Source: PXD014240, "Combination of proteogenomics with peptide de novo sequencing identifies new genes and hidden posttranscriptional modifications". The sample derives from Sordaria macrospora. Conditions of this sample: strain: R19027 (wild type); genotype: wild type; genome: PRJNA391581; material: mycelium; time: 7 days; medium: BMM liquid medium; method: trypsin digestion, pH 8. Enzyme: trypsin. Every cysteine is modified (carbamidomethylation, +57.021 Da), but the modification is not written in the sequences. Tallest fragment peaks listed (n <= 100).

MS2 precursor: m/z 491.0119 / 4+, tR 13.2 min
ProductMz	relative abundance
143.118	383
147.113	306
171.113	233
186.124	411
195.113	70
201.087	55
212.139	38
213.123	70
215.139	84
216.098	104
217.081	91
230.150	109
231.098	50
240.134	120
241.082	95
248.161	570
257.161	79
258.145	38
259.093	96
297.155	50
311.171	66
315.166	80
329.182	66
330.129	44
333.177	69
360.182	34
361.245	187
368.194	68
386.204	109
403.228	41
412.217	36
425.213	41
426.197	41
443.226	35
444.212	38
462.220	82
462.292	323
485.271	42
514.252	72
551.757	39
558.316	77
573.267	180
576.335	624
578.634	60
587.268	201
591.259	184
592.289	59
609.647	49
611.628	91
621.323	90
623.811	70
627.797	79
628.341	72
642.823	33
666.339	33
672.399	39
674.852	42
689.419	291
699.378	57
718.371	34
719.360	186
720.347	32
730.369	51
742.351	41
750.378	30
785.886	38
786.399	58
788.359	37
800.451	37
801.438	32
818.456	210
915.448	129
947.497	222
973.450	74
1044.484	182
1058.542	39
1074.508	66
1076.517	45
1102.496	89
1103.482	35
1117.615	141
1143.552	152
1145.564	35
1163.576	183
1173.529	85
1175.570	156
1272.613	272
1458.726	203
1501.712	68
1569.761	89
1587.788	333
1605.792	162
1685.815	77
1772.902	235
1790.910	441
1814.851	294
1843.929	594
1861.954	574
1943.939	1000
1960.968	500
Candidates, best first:
1) VAGKEQGKSEEELNTLTK 99%
Modifications: none
Calculated monoisotopic mass: 1960.0113 Da
Intensity explained: 63%
Bonds covered: 15 of 17
Neutral mass: 1960.018 Da
Labelled peaks: 147.11 is y1, 248.16 is y2, 361.25 is y3, 462.29 is y4, 576.34 is y5, 689.42 is y6, 818.46 is y7, 947.50 is y8, 1163.58 is y10, 674.85 is y12 2+, 1605.79 is y14, 578.63 is y15 3+, 1790.91 is y16, 1861.95 is y17, 621.32 is y17 3+, 171.11 is b2, 485.27 is b5, 1143.55 is b11, 1272.61 is b12, 750.38 is b14 2+, 230.15 is y2-H2O, 558.32 is y5-H2O, 672.40 is y6-NH3, 800.45 is y7-H2O, 801.44 is y7-NH3, 1058.54 is y9-H2O, 1145.56 is y10-H2O, 666.34 is y12-NH3 2+, 1458.73 is y13-H2O, 730.37 is y13-NH3 2+, 1587.79 is y14-H2O, 1772.90 is y16-H2O, 1843.93 is y17-H2O, 627.80 is b12-H2O 2+, 143.12 is a2, 186.12 is GK internal, 215.14 is TL internal, 216.10 is NT internal, 217.08 is SE internal, 231.10 is EE-CO internal, 240.13 is KE-H2O internal, 241.08 is EE-H2O internal, 257.16 is AGK internal, 258.15 is KE internal, 259.09 is EE internal, 297.16 is GKE-H2O internal, 311.17 is LNT-H2O internal, 315.17 is GKE internal, 329.18 is LNT internal, 368.19 is KEQ-H2O internal, 386.20 is KEQ internal, 443.23 is GKEQ internal